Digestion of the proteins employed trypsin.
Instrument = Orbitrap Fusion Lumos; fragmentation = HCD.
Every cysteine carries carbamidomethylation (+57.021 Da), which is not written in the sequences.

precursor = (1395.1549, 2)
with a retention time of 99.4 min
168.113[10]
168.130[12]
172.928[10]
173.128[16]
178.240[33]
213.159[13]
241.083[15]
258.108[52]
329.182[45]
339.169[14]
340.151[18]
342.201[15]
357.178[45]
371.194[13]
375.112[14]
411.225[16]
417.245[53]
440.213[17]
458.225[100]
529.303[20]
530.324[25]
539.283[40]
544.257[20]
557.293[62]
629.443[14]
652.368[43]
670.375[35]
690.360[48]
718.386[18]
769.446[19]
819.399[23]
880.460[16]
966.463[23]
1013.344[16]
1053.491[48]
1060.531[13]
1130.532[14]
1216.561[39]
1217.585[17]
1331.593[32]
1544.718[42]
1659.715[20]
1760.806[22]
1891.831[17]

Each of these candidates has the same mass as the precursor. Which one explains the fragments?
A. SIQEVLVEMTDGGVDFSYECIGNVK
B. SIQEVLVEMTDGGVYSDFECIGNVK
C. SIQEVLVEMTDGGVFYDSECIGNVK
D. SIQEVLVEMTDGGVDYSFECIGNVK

D, SIQEVLVEMTDGGVDYSFECIGNVK.

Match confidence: near certain
Annotation: 458.225 b4 | 557.293 b5 | 417.245 y4 | 258.108 internal QE | 690.360 y6 | 1053.491 y9 | 329.182 b3 | 357.178 internal QEV | 652.368 b6-18 | 1544.718 y14 | 539.283 b5-18 | 1216.561 y10 | 670.375 b6 | 1331.593 y11 | 530.324 y5 | 819.399 y7 | 966.463 y8 | 1760.806 y16 | 1659.715 y15 | 769.446 b7 | 440.213 b4-18 | 1891.831 y17 | 173.128 a2 | 880.460 b8-18 | 342.201 internal EVL | 339.169 internal QEV-18 | 371.194 internal IQE | 213.159 internal VL